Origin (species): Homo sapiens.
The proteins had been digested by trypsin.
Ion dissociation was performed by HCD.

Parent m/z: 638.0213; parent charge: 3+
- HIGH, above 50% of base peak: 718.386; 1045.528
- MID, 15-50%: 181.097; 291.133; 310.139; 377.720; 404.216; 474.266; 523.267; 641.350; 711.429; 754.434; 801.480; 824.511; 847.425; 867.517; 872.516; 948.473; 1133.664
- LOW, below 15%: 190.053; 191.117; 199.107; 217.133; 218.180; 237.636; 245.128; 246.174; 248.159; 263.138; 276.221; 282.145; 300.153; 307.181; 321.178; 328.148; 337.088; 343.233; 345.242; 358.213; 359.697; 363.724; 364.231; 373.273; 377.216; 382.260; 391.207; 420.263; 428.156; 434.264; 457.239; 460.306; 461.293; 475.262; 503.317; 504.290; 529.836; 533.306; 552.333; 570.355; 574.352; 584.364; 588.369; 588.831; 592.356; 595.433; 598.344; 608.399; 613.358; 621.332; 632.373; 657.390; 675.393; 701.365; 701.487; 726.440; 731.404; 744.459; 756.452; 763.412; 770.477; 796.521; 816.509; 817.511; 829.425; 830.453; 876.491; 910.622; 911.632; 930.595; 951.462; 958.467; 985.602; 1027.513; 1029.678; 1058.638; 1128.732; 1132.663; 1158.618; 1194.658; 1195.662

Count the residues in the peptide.
16 residues.

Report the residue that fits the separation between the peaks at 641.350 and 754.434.
The two peaks differ by 113.084; this matches leucine or isoleucine (L/I), residue mass 113.084.

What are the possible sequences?
[Carbamyl]-PLHLHIIPTEPFPTTR
Est. probability: 99%

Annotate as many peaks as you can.
- int. PT-H2O, 181.097
- int. PT, 199.107
- int. PF-CO, 217.133
- y4++, 237.636
- int. PF, 245.128
- int. PTT-H2O, 282.145
- int. PTT, 300.153
- int. PTE-H2O, 310.139
- b5++, 321.178
- int. PTE, 328.148
- y6++, 359.697
- int. LHL, 364.231
- y3, 377.216
- b6++, 377.720
- b3, 391.207
- b7++, 434.264
- y4-NH3, 457.239
- y4, 474.266
- b4, 504.290
- y9++, 523.267
- b10-H2O++, 588.831
- a5, 613.358
- y5, 621.332
- b5, 641.350
- y6-NH3, 701.365
- y6, 718.386
- a6, 726.440
- b6, 754.434
- y7-H2O, 829.425
- y7, 847.425
- b7, 867.517
- y8, 948.473
- y9-H2O, 1027.513
- y9, 1045.528
- y10, 1158.618
- b10, 1194.658
- b10 13C, 1195.662

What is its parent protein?
RNA helicase aquarius (AQR, O60306), residues 1327 to 1342.